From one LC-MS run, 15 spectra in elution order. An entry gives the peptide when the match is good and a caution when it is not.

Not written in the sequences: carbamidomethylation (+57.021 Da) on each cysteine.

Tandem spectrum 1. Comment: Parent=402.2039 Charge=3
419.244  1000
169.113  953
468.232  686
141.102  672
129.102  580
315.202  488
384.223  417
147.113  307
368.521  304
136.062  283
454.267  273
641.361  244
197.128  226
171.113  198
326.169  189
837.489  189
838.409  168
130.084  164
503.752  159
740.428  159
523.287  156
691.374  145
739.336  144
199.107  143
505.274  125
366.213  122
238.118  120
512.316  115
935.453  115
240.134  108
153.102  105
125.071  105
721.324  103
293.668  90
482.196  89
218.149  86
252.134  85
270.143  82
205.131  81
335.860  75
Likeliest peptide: TPAPVEKS[+79.9663]PAK
ID confidence: 99%
Formula: C50H86N13O19P | Bonds covered: 9 of 10 | Stretches of unproven order: E6-K7
Assigned peaks: 129.102 y1-H2O; 130.084 y1-NH3; 147.113 y1; 171.113 a2; 197.128 int. PV; 199.107 b2; 218.149 y2; 252.134 b3-H2O; 270.143 b3; 315.202 y3; 326.169 int. PVE; 368.521 y10^3; 384.223 y4-H3PO4; 419.244 y8-H3PO4^2; 454.267 int. PVEK; 468.232 y8^2; 482.196 y4; 503.752 y9^2; 512.316 y5-H3PO4; 641.361 y6-H3PO4; 721.324 y6-H2O; 739.336 y6; 740.428 y7-H3PO4; 837.489 y8-H3PO4; 838.409 y7; 935.453 y8

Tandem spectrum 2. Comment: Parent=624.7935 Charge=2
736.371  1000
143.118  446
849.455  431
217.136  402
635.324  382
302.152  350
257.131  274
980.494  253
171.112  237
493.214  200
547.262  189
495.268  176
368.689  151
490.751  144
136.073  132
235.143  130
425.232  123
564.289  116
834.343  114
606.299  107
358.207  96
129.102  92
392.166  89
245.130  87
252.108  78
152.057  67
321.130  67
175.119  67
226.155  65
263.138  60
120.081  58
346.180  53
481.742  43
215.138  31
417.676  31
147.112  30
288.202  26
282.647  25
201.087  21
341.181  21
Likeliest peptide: GIMITAS[+79.9663]HNPK
ID confidence: 98%
Formula: C50H86N15O18PS | Bonds covered: 6 of 10 | Stretches of unproven order: G1-I2, T5-S7, N9-P10
Assigned peaks: 129.102 y1-H2O; 143.118 a2; 147.112 y1; 171.112 b2; 215.138 int. IT; 217.136 int. IM-CO; 226.155 y2-H2O; 245.130 int. IM; 252.108 int. HN; 282.647 y5-H3PO4^2; 302.152 b3; 341.181 y3-NH3; 346.180 int. MIT; 358.207 y3; 368.689 y7-H3PO4^2; 417.676 y7^2; 425.232 y8-H3PO4^2; 490.751 y9-H3PO4^2; 495.268 y4; 564.289 y5-H3PO4; 635.324 y6-H3PO4; 736.371 y7-H3PO4; 834.343 y7; 849.455 y8-H3PO4; 980.494 y9-H3PO4

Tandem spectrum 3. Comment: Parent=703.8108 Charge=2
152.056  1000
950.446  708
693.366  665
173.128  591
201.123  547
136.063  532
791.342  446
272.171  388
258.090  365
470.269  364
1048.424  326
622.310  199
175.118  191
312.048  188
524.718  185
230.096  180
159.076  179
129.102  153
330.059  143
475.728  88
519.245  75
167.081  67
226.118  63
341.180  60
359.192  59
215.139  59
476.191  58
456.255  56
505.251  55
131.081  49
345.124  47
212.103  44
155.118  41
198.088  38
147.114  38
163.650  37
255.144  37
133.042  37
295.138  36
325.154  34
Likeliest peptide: SLASPCPGS[+79.9663]PTPR
ID confidence: 98%
Formula: C55H92N17O22PS | Bonds covered: 7 of 12 | Stretches of unproven order: S1-L2, A3-S4, P7-S9, P10-T11
Assigned peaks: 131.081 int. AS-CO; 133.042 imm. C(cam); 159.076 int. AS; 173.128 a2; 175.118 y1; 201.123 b2; 230.096 int. PC-CO; 255.144 y2-NH3; 258.090 int. PC; 272.171 y2; 341.180 b4-H2O; 345.124 int. SPC; 359.192 b4; 470.269 y4; 475.728 y9-H3PO4^2; 476.191 y8^2; 519.245 y10-H3PO4^2; 524.718 y9^2; 693.366 y7-H3PO4; 791.342 y7; 950.446 y9-H3PO4; 1048.424 y9

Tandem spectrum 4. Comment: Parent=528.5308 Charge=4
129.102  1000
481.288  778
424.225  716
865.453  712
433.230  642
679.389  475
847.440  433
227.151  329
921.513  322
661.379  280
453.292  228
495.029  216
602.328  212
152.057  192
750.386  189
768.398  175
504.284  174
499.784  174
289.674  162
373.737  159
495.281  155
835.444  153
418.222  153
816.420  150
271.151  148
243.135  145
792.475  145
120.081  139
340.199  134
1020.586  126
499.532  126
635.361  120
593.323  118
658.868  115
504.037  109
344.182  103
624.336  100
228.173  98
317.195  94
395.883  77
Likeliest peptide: GGRPLPTLEVKPPDRPSS[+79.9663]K
ID confidence: 70%
Lower-ranked matches: GGRPLPTLEVKPPDRPS[+79.9663]SK, probability 30%
The fragments leave the site open.
Assigned peaks (top candidate): 129.102 y1-H2O; 228.173 int. VK; 243.135 int. LE; 271.151 b3; 289.674 b6^2; 340.199 b7^2; 344.182 int. TLE; 433.230 y8-H3PO4^2; 453.292 a5; 481.288 b5; 504.037 p-H3PO4^4; 504.284 p-H3PO4^4 13C; 661.379 b7-H2O; 679.389 b7; 768.398 y7-H3PO4; 792.475 b8; 865.453 y8-H3PO4; 921.513 b9; 1020.586 b10

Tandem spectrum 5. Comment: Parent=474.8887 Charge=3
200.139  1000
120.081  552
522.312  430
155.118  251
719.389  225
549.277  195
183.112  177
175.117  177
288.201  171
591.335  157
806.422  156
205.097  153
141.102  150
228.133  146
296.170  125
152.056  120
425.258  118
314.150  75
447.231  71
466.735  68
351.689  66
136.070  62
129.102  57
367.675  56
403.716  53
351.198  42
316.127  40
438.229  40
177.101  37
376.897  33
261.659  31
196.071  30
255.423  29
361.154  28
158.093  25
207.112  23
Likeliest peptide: NIFGSSQS[+79.9663]PHRL
ID confidence: 98%
Formula: C58H92N19O21P | Bonds covered: 4 of 11 | Stretches of unproven order: N1-I2, F3-S8, R11-L12
Assigned peaks: 120.081 imm. F; 177.101 int. FG-CO; 200.139 a2; 205.097 int. FG; 228.133 b2; 261.659 y4^2; 288.201 y2; 296.170 y5-H3PO4^2; 403.716 y7-H3PO4^2; 425.258 y3; 447.231 y8-H3PO4^2; 522.312 y4; 549.277 y10-H3PO4^2; 591.335 y5-H3PO4; 719.389 y6-H3PO4; 806.422 y7-H3PO4

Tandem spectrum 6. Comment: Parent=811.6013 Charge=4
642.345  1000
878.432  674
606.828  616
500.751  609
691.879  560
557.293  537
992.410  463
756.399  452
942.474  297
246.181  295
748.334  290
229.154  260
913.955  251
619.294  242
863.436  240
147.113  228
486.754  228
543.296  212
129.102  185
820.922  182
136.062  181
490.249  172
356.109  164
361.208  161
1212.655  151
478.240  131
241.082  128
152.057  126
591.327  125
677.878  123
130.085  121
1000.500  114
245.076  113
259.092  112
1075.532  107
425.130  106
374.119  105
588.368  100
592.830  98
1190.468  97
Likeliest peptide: SGPVHISGQHLVAVEEDAES[+79.9663]EDEEEEDVK
ID confidence: 99%
Formula: C131H204N35O59P | Bonds covered: 19 of 28 | Stretches of unproven order: S1-H5, S7-Q9, E19-E21, D22-E23
Assigned peaks: 129.102 y1-H2O; 130.085 y1-NH3; 147.113 y1; 229.154 y2-NH3; 241.082 int. EE-H2O; 245.076 int. ED; 246.181 y2; 259.092 int. EE; 356.109 int. EED-H2O; 361.208 y3; 374.119 int. EED; 478.240 b5; 490.249 y4; 500.751 b10^2; 557.293 b11^2; 591.327 b6; 606.828 b12^2; 619.294 y5; 642.345 b13^2; 691.879 b14^2; 748.334 y6; 756.399 b15^2; 820.922 b16^2; 863.436 b9; 878.432 b17^2; 913.955 b18^2; 992.410 y8; 1000.500 b10; 1190.468 y10-H3PO4; 1212.655 b12

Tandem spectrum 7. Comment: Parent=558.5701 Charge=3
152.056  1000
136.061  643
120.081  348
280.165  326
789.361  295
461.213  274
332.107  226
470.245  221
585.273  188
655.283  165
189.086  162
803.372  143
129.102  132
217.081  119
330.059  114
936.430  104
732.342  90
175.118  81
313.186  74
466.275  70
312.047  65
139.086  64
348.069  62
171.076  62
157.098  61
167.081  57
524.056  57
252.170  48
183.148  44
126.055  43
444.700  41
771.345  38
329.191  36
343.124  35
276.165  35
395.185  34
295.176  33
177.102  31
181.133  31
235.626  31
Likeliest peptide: SPIS[+79.9663]N[+0.9840]GTFGFDGHTR
ID confidence: 85%
Lower-ranked matches: S[+79.9663]PISNGTFGFDGHTR with an M+1 precursor, probability 5%
Formula: C69H101N20O27P | Bonds covered: 7 of 14 | Stretches of unproven order: S1-T7, G12-H13
Assigned peaks (top candidate): 120.081 imm. F; 157.098 a2; 167.081 b2-H2O; 175.118 y1; 235.626 y4^2; 276.165 y2; 280.165 b3-H2O; 395.185 y7^2; 470.245 y4; 585.273 y5; 732.342 y6; 771.345 y7-H2O; 789.361 y7; 936.430 y8

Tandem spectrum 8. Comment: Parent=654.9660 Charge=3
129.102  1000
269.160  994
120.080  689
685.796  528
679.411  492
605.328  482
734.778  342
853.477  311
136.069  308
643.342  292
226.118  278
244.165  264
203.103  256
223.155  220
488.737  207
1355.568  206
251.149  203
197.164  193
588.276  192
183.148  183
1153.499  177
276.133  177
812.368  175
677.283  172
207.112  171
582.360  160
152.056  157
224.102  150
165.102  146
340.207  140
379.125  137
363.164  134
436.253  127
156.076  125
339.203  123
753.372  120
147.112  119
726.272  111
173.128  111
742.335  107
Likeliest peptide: KLVSFHDDS[+79.9663]DEDLLHI
ID confidence: 70%
Lower-ranked matches: KLVS[+79.9663]FHDDSDEDLLHI, probability 20%
The fragments leave the site open.
Assigned peaks (top candidate): 120.080 imm. F; 251.149 y2-H2O; 269.160 y2; 677.283 b11^2; 685.796 b12-H3PO4^2; 726.272 b12-NH3^2; 734.778 b12^2; 742.335 b13-H3PO4^2; 812.368 y14-H3PO4^2; 1153.499 y10-H3PO4

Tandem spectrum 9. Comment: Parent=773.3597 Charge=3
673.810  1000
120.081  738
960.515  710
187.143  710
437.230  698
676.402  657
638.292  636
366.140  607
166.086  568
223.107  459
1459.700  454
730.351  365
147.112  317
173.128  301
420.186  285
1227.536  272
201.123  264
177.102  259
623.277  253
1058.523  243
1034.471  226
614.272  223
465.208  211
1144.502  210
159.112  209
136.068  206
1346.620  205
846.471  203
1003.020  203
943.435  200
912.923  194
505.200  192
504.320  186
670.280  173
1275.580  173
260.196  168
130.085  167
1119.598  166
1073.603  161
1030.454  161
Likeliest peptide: unassigned

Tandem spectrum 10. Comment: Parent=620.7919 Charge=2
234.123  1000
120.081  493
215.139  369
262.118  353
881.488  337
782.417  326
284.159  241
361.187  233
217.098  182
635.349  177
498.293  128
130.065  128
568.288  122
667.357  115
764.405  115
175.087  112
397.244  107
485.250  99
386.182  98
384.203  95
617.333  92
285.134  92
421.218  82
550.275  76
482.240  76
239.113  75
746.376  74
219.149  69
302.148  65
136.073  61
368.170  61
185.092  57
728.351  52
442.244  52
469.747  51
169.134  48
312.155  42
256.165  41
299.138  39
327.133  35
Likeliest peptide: NFVFHTLS[+79.9663]PV
ID confidence: 95%
Formula: C56H82N13O17P | Bonds covered: 4 of 9 | Stretches of unproven order: N1-F2, F4-T6, L7-S8, P9-V10
Assigned peaks: 120.081 imm. F; 215.139 y2; 234.123 a2; 239.113 int. HT; 262.118 b2; 284.159 y3-H3PO4; 285.134 int. FH; 361.187 b3; 368.170 int. FHT-H2O; 384.203 int. VFH; 386.182 int. FHT; 397.244 y4-H3PO4; 421.218 b7-H2O^2; 485.250 int. VFHT; 498.293 y5-H3PO4; 635.349 y6-H3PO4; 728.351 b6-H2O; 746.376 b6; 782.417 y7-H3PO4; 881.488 y8-H3PO4

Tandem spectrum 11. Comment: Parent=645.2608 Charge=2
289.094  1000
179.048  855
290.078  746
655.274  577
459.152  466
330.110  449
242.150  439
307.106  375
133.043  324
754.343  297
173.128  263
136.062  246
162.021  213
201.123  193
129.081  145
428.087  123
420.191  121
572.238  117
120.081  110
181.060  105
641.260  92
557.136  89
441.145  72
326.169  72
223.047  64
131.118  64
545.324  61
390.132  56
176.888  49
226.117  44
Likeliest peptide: S[+79.9663]MEELTVIQC
ID confidence: 99%
Formula: C49H85N12O22PS2 | Bonds covered: 4 of 9 | Stretches of unproven order: S1-E3, E4-V7
Assigned peaks: 133.043 imm. C(cam); 173.128 int. TV-CO; 179.048 y1; 201.123 int. TV; 242.150 int. IQ; 289.094 y2-H2O; 290.078 y2-NH3; 307.106 y2; 330.110 b3-H3PO4; 390.132 int. MEE; 420.191 y3; 428.087 b3; 459.152 b4-H3PO4; 572.238 b5-H3PO4

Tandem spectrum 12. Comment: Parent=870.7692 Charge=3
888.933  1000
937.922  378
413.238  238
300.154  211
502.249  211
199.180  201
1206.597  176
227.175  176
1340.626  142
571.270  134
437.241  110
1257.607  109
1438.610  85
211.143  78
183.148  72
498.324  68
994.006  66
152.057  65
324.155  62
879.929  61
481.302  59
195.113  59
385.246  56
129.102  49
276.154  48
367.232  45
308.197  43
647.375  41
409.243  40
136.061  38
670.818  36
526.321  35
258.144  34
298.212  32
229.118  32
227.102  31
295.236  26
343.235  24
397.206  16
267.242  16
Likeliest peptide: LLADLPLPPELPGGDDLSKS[+79.9663]PEEK
ID confidence: 85%
Formula: C113H185N26O42P | Bonds covered: 8 of 23 | Stretches of unproven order: P6-L7, P8-L11, P12-S20, P21-E22, E23-K24
Assigned peaks: 129.102 y1-H2O; 183.148 int. LP-CO; 195.113 int. PP; 199.180 a2; 211.143 int. LP; 227.102 int. PE; 227.175 b2; 229.118 int. DL; 258.144 y2-H2O; 276.154 y2; 298.212 b3; 300.154 int. LAD; 308.197 int. PLP; 324.155 int. PPE; 385.246 a4; 397.206 int. ADLP; 413.238 b4; 437.241 int. LPPE; 498.324 a5; 502.249 y4; 526.321 b5; 571.270 y5-H3PO4; 647.375 int. PLPPEL; 670.818 y13-H3PO4^2; 888.933 y17-H3PO4^2; 937.922 y17^2; 994.006 y19-H3PO4^2; 1340.626 y13-H3PO4; 1438.610 y13

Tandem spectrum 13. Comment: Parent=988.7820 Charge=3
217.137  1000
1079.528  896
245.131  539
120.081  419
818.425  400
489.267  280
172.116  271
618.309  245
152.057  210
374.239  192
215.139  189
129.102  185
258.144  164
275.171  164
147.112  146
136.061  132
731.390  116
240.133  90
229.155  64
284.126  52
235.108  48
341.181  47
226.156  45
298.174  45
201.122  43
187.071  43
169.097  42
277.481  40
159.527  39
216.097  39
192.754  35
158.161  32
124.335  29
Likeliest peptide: MLFSSALVSSHSDNES[+79.9663]LGGFSIEDVQK
ID confidence: 20%
Lower-ranked matches: MLFSSALVSSHS[+79.9663]DNESLGGFSIEDVQK, probability 15%; MLFSS[+79.9663]ALVSSHSDNESLGGFSIEDVQK, probability 15%; MLFS[+79.9663]SALVSSHSDNESLGGFSIEDVQK, probability 10%
The fragments leave the site open.
Assigned peaks (top candidate): 120.081 imm. F; 129.102 y1-H2O; 147.112 y1; 201.122 int. SI; 217.137 a2; 235.108 int. FS; 245.131 b2; 258.144 y2-NH3; 275.171 y2; 374.239 y3; 489.267 y4; 618.309 y5; 731.390 y6; 818.425 y7; 1079.528 y10

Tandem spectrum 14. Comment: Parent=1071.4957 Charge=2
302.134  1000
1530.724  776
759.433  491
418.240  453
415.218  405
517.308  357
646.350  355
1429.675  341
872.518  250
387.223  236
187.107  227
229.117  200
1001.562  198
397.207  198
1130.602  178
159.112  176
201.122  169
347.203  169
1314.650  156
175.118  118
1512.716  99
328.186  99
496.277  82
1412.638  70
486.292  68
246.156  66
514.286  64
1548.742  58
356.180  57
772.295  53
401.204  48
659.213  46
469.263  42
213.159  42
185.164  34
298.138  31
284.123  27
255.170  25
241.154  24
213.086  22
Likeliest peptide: SVDLVTDS[+79.9663]DEEILEVATAR
ID confidence: 99%
Formula: C86H145N22O39P | Bonds covered: 15 of 18 | Stretches of unproven order: S1-V2, T6-D7, S8-D9
Assigned peaks: 159.112 a2; 175.118 y1; 185.164 int. LV-CO; 187.107 b2; 201.122 int. VT; 213.159 int. LV; 229.117 int. DL; 246.156 y2; 284.123 b3-H2O; 302.134 b3; 328.186 int. VDL; 347.203 y3; 387.223 a4; 397.207 b4-H2O; 401.204 int. EVAT; 415.218 b4; 418.240 y4; 486.292 a5; 496.277 b5-H2O; 514.286 b5; 517.308 y5; 646.350 y6; 759.433 y7; 872.518 y8; 1001.562 y9; 1130.602 y10; 1314.650 y12-H3PO4; 1412.638 y12; 1429.675 y13-H3PO4; 1530.724 y14-H3PO4

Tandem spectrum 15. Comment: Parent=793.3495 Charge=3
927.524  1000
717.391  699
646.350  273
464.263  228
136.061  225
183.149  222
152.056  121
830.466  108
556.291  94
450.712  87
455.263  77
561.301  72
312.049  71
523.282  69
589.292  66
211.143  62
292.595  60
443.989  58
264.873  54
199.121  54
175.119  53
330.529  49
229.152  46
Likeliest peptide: EPT[+79.9663]PS[+79.9663]IASDIS[+79.9663]LPIATQELR
ID confidence: 25%
Lower-ranked matches: EPT[+79.9663]PSIAS[+79.9663]DIS[+79.9663]LPIATQELR, probability 25%; EPT[+79.9663]PS[+79.9663]IAS[+79.9663]DISLPIATQELR, probability 20%; EPTPS[+79.9663]IAS[+79.9663]DIS[+79.9663]LPIATQELR, probability 15%
The fragments leave the site open.
Assigned peaks (top candidate): 175.119 y1; 183.149 int. LP-CO; 211.143 int. LP; 455.263 y8-H2O^2; 464.263 y8^2; 646.350 y5; 717.391 y6; 830.466 y7; 927.524 y8

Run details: Species sampled: Homo sapiens. Sample details: material: cancer cell line. The peptides result from digestion with trypsin. Spectra from Q Exactive Plus.